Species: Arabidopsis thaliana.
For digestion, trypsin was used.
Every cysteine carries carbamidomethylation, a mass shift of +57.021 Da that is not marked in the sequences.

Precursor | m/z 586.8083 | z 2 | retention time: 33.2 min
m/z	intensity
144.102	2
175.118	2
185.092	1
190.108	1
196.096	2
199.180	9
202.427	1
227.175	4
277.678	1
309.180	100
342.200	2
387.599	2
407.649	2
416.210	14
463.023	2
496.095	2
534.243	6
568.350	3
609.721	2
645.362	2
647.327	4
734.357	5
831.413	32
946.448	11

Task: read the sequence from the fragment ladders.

Precursor at m/z 586.8083 and 2+, hence neutral mass 1171.602 Da.

Starting from water plus a proton (19.018), the y series reads from the C-terminus:
y1 175.118: +156.100 = R
y(n) 534.243: +359.125 = a stretch that the mass alone does not identify
y(n) 647.327: +113.084 = L/I
y(n) 734.357: +87.030 = S
y(n) 831.413: +97.056 = P
y(n) 946.448: +115.035 = D
Delta mass, final y ion to intact peptide (MH+): 226.16 = possibly L/I + L/I

Reading from the N-terminal end, the b series starts at a proton (1.007):
b2 227.175: +226.168 = possibly L/I + L/I
b3 342.200: +115.025 = D

What the steps support is {226.168}DPSL{359.125}R; they leave the rest open. Any L could be I.

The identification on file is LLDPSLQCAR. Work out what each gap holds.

226.168: LL, 226.168 by calculation
359.125: QC[Carbamidomethyl]A, 359.126 by calculation
The whole peptide comes to 1171.602 Da, against 1171.602 measured.

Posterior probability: 99%
Peaks accounted for: 175.118 -> y1+; 185.092 -> int PS; 199.180 -> a2+; 227.175 -> b2+; 342.200 -> b3+; 416.210 -> y7++; 534.243 -> y4+; 647.327 -> y5+; 734.357 -> y6+; 831.413 -> y7+; 946.448 -> y8+